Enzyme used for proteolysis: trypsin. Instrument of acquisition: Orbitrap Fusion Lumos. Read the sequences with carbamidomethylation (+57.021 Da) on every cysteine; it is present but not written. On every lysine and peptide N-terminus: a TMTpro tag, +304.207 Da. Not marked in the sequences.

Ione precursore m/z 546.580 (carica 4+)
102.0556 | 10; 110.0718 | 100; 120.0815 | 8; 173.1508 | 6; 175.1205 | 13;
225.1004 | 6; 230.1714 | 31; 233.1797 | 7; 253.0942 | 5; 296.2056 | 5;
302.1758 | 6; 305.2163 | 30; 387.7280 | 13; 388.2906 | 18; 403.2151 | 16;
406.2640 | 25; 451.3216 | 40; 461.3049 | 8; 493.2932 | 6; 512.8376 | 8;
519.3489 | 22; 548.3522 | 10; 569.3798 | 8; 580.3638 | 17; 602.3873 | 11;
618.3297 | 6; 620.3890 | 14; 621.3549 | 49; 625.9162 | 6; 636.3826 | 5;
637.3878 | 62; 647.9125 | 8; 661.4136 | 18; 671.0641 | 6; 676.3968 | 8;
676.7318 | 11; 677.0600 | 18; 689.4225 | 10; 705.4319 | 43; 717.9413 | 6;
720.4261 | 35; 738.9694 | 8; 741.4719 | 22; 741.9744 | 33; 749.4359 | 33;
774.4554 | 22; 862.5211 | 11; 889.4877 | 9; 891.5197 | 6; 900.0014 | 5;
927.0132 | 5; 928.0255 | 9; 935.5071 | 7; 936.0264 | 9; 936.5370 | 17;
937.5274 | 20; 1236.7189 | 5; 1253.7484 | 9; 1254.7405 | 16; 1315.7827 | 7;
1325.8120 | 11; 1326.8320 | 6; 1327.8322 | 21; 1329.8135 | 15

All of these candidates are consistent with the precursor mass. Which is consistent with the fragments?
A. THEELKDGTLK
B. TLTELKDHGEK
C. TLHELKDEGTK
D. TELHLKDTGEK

Answer: B
b and y ions matched in the spectrum: 2 for A, 13 for B, 3 for C and 4 for D.

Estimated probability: 99%
Interpreted peaks:
102.0556,imm E
110.0718,imm H
225.1004,int DH-CO
253.0942,int DH
305.2163,cleaved tag
387.7280,y4 2+
406.2640,b1
451.3216,y1
519.3489,b2
580.3638,y2
602.3873,b3-H2O
620.3890,b3
637.3878,y3
647.9125,b6 2+
705.4319,b7 2+
717.9413,y7 2+
749.4359,b4
774.4554,y4
862.5211,b5